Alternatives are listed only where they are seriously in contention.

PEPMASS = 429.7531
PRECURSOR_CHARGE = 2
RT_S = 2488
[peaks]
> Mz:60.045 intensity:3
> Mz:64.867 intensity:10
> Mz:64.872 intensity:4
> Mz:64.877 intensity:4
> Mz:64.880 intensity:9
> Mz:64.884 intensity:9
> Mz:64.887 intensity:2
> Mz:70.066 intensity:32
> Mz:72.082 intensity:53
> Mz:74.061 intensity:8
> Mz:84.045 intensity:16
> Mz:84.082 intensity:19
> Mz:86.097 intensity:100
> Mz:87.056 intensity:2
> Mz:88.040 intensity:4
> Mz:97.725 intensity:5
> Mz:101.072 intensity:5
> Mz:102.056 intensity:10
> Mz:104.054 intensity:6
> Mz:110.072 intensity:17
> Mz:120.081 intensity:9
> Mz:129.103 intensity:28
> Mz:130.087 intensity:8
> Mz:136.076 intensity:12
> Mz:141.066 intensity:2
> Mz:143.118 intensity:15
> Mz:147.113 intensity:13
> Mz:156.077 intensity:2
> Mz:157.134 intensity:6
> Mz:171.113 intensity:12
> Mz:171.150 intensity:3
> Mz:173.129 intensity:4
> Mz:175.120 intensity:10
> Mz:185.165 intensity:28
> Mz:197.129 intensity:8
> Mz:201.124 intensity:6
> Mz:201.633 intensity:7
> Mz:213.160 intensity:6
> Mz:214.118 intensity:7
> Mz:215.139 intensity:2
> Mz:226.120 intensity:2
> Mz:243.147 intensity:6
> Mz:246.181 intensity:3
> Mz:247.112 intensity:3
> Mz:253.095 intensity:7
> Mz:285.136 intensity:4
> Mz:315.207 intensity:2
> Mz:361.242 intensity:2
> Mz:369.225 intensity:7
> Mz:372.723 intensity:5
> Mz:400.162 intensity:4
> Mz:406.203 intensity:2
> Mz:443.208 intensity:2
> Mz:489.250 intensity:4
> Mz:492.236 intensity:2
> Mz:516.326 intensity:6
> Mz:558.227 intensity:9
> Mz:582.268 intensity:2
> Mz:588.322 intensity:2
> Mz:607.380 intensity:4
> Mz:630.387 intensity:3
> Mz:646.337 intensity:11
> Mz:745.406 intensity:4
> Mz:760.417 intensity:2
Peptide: LVEDGVVK
How sure: uncertain
Other candidates: none in contention
Assigned peaks:
mz,ion
72.082,imm. V
84.045,imm. E-H2O
84.082,imm. K-NH3
86.097,imm. L/I
88.040,imm. D
102.056,imm. E
129.103,y1-H2O
130.087,y1-NH3
147.113,y1
185.165,a2
213.160,b2
246.181,y2
646.337,y6
745.406,y7

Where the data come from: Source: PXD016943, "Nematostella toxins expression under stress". Sample organism: Nematostella vectensis. Experimental condition: material: whole polyps (3 females pooled); strain: North Carolina population; treatment: control (20 °C, normal conditions). Proteolysis: trypsin. Instrument used: Q Exactive. Fragmentation used: HCD.